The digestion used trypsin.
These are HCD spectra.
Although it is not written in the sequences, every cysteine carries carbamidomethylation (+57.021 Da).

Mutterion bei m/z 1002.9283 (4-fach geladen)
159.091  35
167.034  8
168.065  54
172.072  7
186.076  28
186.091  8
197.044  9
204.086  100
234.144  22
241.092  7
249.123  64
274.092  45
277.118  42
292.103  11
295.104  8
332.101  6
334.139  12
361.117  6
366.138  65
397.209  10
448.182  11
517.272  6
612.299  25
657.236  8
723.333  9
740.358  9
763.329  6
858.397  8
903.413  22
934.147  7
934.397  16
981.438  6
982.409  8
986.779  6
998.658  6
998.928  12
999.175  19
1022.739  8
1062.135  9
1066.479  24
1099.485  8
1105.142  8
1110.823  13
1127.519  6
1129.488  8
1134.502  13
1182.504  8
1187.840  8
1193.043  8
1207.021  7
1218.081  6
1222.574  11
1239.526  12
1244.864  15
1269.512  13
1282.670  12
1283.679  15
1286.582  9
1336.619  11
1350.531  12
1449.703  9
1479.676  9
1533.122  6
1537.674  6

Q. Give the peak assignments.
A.
159.09 immonium W
234.14 y2
249.12 a2
277.12 b2
332.10 GNC internal
334.14 b3
361.12 CAE internal
397.21 y3
448.18 b4
612.30 y6
723.33 y7-17
740.36 y7
903.41 y8
986.78 y26^3
998.66 precursor-17^4
1066.48 y9
1110.82 y29^3
1127.52 y20^2
1134.50 y30^3
1187.84 y31^3
1193.04 y21^2
1222.57 y11
1244.86 y33^3
1336.62 y12
1449.70 y13
1479.68 y26^2

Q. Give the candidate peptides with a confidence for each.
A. FEGNCAEQDGSGWWMNKCHAGHLNGVYYQGGTYSK
Match confidence: confident, 99%
Runners-up: none close